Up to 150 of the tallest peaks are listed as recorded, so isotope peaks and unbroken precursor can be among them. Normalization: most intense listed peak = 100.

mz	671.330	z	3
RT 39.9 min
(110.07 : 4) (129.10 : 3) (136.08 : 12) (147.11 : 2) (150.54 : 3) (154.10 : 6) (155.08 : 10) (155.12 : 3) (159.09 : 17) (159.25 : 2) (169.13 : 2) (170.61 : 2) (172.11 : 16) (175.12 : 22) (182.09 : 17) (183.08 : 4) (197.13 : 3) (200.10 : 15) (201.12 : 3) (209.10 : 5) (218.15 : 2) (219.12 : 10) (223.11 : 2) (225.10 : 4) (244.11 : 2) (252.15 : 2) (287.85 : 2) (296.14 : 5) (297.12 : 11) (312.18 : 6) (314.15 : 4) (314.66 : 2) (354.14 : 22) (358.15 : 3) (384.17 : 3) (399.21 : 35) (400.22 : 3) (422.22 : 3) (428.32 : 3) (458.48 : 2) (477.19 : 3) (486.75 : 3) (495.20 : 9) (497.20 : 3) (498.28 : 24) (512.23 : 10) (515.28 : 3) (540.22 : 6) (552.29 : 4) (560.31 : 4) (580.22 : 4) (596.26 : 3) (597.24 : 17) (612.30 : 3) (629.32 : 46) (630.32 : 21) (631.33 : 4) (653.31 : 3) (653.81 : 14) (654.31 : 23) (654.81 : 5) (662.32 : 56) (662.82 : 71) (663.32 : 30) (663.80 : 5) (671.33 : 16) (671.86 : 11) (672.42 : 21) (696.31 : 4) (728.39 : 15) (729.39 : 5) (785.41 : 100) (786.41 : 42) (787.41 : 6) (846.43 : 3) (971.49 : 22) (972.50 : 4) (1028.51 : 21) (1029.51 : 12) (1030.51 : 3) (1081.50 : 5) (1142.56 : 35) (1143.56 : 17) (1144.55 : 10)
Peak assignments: 175.12 [y1 +R], 312.18 [y2 +H], 399.21 [y3 +S], 498.28 [y4 +V], 629.32 [y5 +M], 728.39 [y6 +V], 785.41 [y7 +G], 971.49 [y8 +W], 1028.51 [y9 +G], 1142.56 [y10 +N], 183.08 [b2 +[-17.0265]-QA], 612.30 [y5-17], 155.08 [a2], 172.11 [AQ-28 internal], 200.10 [AQ internal], 225.10 [SH internal], 244.11 [GW internal], 358.15 [NGW internal], 400.22 [LAQS internal], 110.07 [immonium H], 159.09 [immonium W], 630.32 [y5 13C], 631.33 [y5 13C2], 729.39 [y6 13C], 786.41 [y7 13C], 787.41 [y7 13C2], 972.50 [y8 13C], 1029.51 [y9 13C], 1030.51 [y9 13C2], 1143.56 [y10 13C], 1144.55 [y10 13C2]
Best hit: [-17.0265]-QAC[+57.0215]KLAQSNGWGVMVSHR
ID confidence: probable, 90%
Formula: C85H134N28O25S2
Monoisotopic mass: 2010.9516 Da
Backbone bonds with an ion: 11 of 17
Protein match: Beta-enolase (ENO3, P13929)
Order not fixed by the main ion series: Q1-A2, C3-S8

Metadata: Material from Homo sapiens was analysed. Which fragmentation method? HCD.